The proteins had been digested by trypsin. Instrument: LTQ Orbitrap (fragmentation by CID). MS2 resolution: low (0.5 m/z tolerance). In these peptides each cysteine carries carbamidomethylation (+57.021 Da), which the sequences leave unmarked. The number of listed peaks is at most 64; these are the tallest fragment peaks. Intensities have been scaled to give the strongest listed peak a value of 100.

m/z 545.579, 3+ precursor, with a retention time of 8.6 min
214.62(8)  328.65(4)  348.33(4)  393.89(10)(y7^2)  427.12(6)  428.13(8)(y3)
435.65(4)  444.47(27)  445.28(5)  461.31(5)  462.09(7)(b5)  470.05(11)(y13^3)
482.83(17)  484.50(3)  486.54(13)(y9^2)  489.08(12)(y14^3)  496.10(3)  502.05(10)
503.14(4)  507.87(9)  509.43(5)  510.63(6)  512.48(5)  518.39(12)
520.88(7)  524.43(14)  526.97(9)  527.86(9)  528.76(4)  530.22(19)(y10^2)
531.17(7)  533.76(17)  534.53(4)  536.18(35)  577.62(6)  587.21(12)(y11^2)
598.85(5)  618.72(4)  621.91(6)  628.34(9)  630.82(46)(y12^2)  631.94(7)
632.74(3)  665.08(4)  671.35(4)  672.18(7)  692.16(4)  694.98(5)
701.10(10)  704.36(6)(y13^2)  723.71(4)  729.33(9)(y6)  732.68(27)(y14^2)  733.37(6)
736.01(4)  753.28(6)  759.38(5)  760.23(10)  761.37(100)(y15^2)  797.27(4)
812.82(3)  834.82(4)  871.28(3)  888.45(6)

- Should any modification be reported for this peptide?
  The answer is yes: oxidation on M4.

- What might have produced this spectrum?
  LGGM[Oxidation]SNSGEGGEDPRR
Estimated probability: 99%
Also possible: n/a

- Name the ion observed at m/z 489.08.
  What appears at m/z 489.08 is y14^3, namely the last 14 residues (GMSNSGEGGEDPRR), charge 3+.